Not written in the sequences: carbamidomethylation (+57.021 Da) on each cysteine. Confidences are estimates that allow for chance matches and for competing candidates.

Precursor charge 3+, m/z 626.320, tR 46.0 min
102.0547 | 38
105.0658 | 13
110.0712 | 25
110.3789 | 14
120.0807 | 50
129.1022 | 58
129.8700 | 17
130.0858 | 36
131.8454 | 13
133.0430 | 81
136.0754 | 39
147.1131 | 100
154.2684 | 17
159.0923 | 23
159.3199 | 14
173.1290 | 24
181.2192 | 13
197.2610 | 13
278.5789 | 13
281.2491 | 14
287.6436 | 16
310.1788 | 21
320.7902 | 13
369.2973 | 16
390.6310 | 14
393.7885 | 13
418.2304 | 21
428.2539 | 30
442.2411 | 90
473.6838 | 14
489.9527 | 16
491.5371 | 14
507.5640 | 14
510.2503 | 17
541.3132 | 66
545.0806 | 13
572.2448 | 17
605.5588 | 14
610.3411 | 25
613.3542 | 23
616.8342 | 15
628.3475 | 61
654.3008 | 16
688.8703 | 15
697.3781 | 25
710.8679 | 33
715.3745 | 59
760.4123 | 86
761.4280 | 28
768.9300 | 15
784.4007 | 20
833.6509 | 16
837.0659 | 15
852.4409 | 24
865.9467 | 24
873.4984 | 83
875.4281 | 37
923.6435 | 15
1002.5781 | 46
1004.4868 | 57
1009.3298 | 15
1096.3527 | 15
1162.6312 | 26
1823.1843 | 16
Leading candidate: RGLDVSSCEIFRFYK [near certain]
Chemical formula: C84H129N23O24S
Calculated mass: 1875.9302 Da
Taxon: Homo sapiens
Measured neutral mass: 1875.938 Da
Residues whose order the peaks leave open: R1-D4, C8-E9
Ion assignments:
102.0547 | 38 "imm. E"
105.0658 | 13 "?"
110.0712 | 25 "?"
110.3789 | 14 "?"
120.0807 | 50 "imm. F"
129.1022 | 58 "y1-H2O+"
129.8700 | 17 "?"
130.0858 | 36 "y1-NH3+"
131.8454 | 13 "?"
133.0430 | 81 "imm. C(cam)"
136.0754 | 39 "imm. Y"
147.1131 | 100 "y1+"
154.2684 | 17 "?"
159.0923 | 23 "?"
159.3199 | 14 "?"
173.1290 | 24 "?"
181.2192 | 13 "?"
197.2610 | 13 "?"
278.5789 | 13 "?"
281.2491 | 14 "?"
287.6436 | 16 "?"
310.1788 | 21 "y2+"
320.7902 | 13 "?"
369.2973 | 16 "?"
390.6310 | 14 "?"
393.7885 | 13 "?"
418.2304 | 21 "?"
428.2539 | 30 "?"
442.2411 | 90 "b4+"
473.6838 | 14 "?"
489.9527 | 16 "?"
491.5371 | 14 "?"
507.5640 | 14 "?"
510.2503 | 17 "?"
541.3132 | 66 "b5+"
545.0806 | 13 "?"
572.2448 | 17 "?"
605.5588 | 14 "?"
610.3411 | 25 "b6-H2O+"
613.3542 | 23 "y4+"
616.8342 | 15 "?"
628.3475 | 61 "b6+"
654.3008 | 16 "?"
688.8703 | 15 "?"
697.3781 | 25 "b7-H2O+"
710.8679 | 33 "b12++"
715.3745 | 59 "b7+"
760.4123 | 86 "y5+"
761.4280 | 28 "?"
768.9300 | 15 "?"
784.4007 | 20 "b13++"
833.6509 | 16 "?"
837.0659 | 15 "?"
852.4409 | 24 "?"
865.9467 | 24 "?"
873.4984 | 83 "y6+"
875.4281 | 37 "?"
923.6435 | 15 "?"
1002.5781 | 46 "?"
1004.4868 | 57 "?"
1009.3298 | 15 "?"
1096.3527 | 15 "?"
1162.6312 | 26 "?"
1823.1843 | 16 "?"

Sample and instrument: Sample organism: Homo sapiens. The protease used was trypsin. Ions fragmented via HCD.